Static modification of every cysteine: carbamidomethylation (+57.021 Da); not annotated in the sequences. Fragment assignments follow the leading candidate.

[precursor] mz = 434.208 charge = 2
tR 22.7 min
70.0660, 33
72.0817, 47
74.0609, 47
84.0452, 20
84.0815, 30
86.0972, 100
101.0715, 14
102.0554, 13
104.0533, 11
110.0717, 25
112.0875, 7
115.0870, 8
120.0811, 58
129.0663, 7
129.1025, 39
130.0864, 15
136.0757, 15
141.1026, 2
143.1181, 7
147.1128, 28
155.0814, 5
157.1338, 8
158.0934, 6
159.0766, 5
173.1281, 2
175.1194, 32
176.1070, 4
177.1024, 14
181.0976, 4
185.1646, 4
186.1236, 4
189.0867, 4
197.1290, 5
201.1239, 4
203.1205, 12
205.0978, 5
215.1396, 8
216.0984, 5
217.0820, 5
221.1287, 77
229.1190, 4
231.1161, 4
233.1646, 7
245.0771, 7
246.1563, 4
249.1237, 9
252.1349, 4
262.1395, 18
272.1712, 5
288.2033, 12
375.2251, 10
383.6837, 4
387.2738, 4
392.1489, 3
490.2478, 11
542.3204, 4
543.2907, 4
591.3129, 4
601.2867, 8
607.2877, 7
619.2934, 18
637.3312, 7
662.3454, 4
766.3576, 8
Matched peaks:
- 147.1128: y1 +K
- 262.1395: y2 +D
- 375.2251: y3 +I
- 490.2478: y4 +D
- 619.2934: y5 +E
- 766.3576: y6 +F
- 383.6837: y6^2
- 249.1237: b2 +TF
- 129.1025: y1-H2O
- 130.0864: y1-NH3
- 601.2867: y5-H2O
- 231.1161: b2-H2O
- 74.0609: a1
- 221.1287: a2
- 201.1239: DI-CO internal
- 217.0820: ED-CO internal
- 229.1190: DI internal
- 245.0771: ED internal
- 84.0452: imm(E-H2O)
- 84.0815: imm(K-NH3)
- 86.0972: imm(L/I)
- 102.0554: imm(E)
- 120.0811: imm(F)
Potential peptides:
#1 TFEDIDK (99%)
Modifications: none
Elemental formula: C38H58N8O15
Theoretical neutral mass: 866.4022 Da
Share of listed intensity explained: 59%
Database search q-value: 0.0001
Protein: VWA domain-containing protein (MXAN_3786, Q1D5V5)
Protein positions: 102-108
Taxon: Myxococcus xanthus

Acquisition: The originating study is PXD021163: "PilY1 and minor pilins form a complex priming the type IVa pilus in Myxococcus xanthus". Species sampled: Myxococcus xanthus DK 1622. Conditions of this sample: strain: DK1622 derivative. Proteins were subjected to digestion with trypsin. The mass spectrometer was Q Exactive.